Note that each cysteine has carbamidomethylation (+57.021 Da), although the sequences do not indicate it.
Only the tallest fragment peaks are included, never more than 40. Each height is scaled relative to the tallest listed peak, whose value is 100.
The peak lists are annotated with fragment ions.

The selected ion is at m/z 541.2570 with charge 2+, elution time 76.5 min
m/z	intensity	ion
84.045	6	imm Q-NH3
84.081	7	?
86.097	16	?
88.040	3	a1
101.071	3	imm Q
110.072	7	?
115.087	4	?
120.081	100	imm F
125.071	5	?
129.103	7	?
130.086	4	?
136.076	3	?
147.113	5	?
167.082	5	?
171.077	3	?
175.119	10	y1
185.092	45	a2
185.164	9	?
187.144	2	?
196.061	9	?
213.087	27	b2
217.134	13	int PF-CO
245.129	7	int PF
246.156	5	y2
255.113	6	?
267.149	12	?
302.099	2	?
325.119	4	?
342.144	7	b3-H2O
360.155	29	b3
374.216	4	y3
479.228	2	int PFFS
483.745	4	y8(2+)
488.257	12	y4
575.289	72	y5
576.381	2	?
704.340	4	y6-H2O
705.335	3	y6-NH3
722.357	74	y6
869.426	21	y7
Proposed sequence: DPFFSNQAR
ID confidence: 99%
Close rivals: none found
Share of listed intensity explained: 81%
Bond coverage: 8 of 8
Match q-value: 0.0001
Stretches of unproven order: none

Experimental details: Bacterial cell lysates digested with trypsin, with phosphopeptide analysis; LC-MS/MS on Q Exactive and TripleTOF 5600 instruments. Sample conditions: organism: Helicobacter pylori. The enzyme used for digestion was trypsin.